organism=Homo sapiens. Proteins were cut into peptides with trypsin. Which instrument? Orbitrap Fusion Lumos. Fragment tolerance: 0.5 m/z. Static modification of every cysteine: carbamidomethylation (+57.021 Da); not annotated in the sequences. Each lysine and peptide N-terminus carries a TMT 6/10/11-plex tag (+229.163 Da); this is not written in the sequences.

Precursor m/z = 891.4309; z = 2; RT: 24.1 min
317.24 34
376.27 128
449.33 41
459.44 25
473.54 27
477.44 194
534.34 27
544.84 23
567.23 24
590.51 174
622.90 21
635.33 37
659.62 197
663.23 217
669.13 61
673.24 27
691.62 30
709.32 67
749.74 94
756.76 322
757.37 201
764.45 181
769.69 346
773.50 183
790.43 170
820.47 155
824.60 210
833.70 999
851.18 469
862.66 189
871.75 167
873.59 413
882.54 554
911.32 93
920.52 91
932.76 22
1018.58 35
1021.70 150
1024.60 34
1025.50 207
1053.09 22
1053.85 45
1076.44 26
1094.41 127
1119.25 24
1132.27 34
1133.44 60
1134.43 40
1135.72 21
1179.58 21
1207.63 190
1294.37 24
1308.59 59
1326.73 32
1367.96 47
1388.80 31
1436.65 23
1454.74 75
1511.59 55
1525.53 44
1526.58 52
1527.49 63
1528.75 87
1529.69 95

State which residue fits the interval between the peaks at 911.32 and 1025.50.
Between the peaks lies a gap of 114.18, matching asparagine (N), for which the residue mass is 114.04.

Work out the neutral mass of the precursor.
1780.847 Da, calculated as (m/z − 1.00728) × 2.

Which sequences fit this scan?
SCGETFNS[Phospho]ITK (highly likely, 95%)

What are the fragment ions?
* 317.24 = b1
* 376.27 = y1
* 449.33 = a2
* 477.44 = y2 or b2
* 534.34 = b3
* 590.51 = y3
* 635.33 = a4
* 659.62 = y4-98
* 663.23 = b4
* 757.37 = y4
* 764.45 = b5
* 773.50 = y5-98
* 871.75 = y5
* 882.54 = parent-18^2
* 911.32 = b6
* 920.52 = y6-98
* 1018.58 = y6
* 1021.70 = y7-98
* 1025.50 = b7
* 1094.41 = b8-98
* 1207.63 = b9-98 or y9-98
* 1308.59 = b10-98
* 1367.96 = y10-98
* 1388.80 = b10-18

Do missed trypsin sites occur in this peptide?
No site was missed.

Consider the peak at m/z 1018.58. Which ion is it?
The annotation at m/z 1018.58 is y6, which stands for the last 6 residues (FNSITK), charge 1+.

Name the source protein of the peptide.
FYVE, RhoGEF and PH domain-containing protein 3 (FGD3, Q5JSP0), residues 540 to 550.